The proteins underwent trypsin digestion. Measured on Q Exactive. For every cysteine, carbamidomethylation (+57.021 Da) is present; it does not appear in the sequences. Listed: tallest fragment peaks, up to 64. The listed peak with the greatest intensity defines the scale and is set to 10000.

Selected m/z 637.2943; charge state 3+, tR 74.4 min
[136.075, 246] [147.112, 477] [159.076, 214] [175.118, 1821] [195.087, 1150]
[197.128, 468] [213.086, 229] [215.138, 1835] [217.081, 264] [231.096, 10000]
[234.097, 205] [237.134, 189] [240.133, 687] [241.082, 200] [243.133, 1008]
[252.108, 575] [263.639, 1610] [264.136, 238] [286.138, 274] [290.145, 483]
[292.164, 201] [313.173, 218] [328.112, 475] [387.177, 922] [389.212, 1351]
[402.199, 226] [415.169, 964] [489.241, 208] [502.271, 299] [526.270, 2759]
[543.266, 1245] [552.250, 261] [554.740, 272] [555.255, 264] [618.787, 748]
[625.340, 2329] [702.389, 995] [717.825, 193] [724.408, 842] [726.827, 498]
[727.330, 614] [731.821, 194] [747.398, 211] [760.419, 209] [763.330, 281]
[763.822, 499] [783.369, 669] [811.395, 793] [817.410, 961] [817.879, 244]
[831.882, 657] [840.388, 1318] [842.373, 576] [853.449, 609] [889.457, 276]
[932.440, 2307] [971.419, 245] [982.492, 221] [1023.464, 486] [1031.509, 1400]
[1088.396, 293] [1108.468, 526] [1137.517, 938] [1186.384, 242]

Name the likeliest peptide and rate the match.
HGGYKPSDEHKTDLNPD
Confidence: 99%

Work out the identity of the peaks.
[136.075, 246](immonium Y) [147.112, 477](?) [159.076, 214](?) [175.118, 1821](?) [195.087, 1150](b2)
[197.128, 468](?) [213.086, 229](y2-H2O) [215.138, 1835](?) [217.081, 264](?) [231.096, 10000](y2)
[234.097, 205](b3-H2O) [237.134, 189](?) [240.133, 687](?) [241.082, 200](?) [243.133, 1008](?)
[252.108, 575](b3) [263.639, 1610](?) [264.136, 238](?) [286.138, 274](?) [290.145, 483](?)
[292.164, 201](?) [313.173, 218](?) [328.112, 475](y3-NH3) [387.177, 922](a4) [389.212, 1351](?)
[402.199, 226](?) [415.169, 964](b4) [489.241, 208](?) [502.271, 299](?) [526.270, 2759](?)
[543.266, 1245](b5) [552.250, 261](?) [554.740, 272](b10++) [555.255, 264](?) [618.787, 748](b11++)
[625.340, 2329](?) [702.389, 995](?) [717.825, 193](b13-H2O++) [724.408, 842](?) [726.827, 498](b13++)
[727.330, 614](b13++ M+1) [731.821, 194](?) [747.398, 211](?) [760.419, 209](?) [763.330, 281](?)
[763.822, 499](?) [783.369, 669](b14++) [811.395, 793](?) [817.410, 961](?) [817.879, 244](?)
[831.882, 657](b15-NH3++) [840.388, 1318](b15++) [842.373, 576](b8) [853.449, 609](?) [889.457, 276](?)
[932.440, 2307](?) [971.419, 245](b9) [982.492, 221](?) [1023.464, 486](?) [1031.509, 1400](?)
[1088.396, 293](?) [1108.468, 526](b10) [1137.517, 938](?) [1186.384, 242](?)

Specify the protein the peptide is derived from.
Creatine kinase B-type (CKB, A0A5F8ARU4, Macaca mulatta), residues 97 to 113.

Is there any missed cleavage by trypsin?
Count: 1. Location: after K11.

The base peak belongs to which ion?
m/z 231.096: y2, the last 2 residues (PD), charge 1+.